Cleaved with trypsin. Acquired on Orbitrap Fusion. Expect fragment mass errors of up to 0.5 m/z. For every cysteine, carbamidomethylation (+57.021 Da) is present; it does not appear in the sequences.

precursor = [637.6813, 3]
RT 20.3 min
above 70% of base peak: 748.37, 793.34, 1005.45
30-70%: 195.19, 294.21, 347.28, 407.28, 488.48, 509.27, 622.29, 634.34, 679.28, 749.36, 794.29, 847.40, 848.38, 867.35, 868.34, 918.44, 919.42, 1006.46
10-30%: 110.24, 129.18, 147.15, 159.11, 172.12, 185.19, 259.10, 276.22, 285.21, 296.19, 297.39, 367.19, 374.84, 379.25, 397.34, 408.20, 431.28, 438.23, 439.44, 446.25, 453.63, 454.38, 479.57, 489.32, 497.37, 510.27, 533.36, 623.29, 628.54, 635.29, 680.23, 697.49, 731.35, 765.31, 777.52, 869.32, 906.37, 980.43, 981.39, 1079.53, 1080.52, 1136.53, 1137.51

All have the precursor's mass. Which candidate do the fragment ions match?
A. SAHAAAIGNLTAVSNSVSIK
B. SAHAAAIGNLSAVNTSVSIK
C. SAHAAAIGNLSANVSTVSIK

B: SAHAAAIGNLSAVNTSVSIK. How many b and y ions match? 16 for A, 22 for B and 19 for C.

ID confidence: very strong
Ions assigned: y1 at 147.15, y3 at 347.28, y4 at 446.25, y5 at 533.36, y6 at 634.34, y7 at 748.37, y7 2+ at 374.84, y8 at 847.40, y9 at 918.44, y10 at 1005.45, b2 at 159.11, b3 at 296.19, b4 at 367.19, b5 at 438.23, b6 at 509.27, b7 at 622.29, b8 at 679.28, b9 at 793.34, b9 2+ at 397.34, b10 at 906.37, b10 2+ at 453.63, b11 2+ at 497.37, y7-NH3 at 731.35, b6 isotope at 510.27, b7 isotope at 623.29, y6 isotope at 635.29, y7 isotope at 749.36, b9 isotope at 794.29, y8 isotope at 848.38, y9 isotope at 919.42, y10 isotope at 1006.46